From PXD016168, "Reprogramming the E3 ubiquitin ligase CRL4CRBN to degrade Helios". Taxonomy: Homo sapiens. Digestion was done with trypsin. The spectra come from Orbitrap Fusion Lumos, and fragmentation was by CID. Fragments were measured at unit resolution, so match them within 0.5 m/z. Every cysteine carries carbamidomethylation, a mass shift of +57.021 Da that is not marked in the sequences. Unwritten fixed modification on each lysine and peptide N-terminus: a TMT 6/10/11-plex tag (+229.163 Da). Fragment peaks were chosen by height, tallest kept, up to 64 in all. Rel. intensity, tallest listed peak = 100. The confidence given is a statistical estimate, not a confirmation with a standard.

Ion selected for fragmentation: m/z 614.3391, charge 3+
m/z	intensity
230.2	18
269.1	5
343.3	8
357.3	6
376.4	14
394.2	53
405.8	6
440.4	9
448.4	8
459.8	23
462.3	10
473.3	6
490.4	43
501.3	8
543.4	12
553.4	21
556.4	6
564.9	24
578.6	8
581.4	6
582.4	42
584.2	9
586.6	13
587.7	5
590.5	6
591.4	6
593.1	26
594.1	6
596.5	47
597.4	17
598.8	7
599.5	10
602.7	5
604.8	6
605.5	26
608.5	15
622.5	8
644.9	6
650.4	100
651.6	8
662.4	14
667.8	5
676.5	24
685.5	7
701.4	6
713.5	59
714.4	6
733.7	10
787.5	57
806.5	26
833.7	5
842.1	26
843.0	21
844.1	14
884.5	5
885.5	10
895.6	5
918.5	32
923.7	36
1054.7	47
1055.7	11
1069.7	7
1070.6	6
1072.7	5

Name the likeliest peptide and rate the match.
PILCPIMHCNK
Estimated probability: 99%

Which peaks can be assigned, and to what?
y1 (376.4), y4++ (394.2), b5++ (405.8), b2 (440.4), y5++ (459.8), b6++ (462.3), y2-NH3 (473.3), y2 (490.4), b3 (553.4), y7++ (564.9), b8++ (596.5), parent-H2O+++ (608.5), y8++ (644.9), y3 (650.4), y3 isotope (651.6), b9++ (676.5), a4 (685.5), y9++ (701.4), b4 (713.5), b4 isotope (714.4), b10++ (733.7), y4 (787.5), y5 (918.5), b6 (923.7), b7 (1054.7), b7 isotope (1055.7)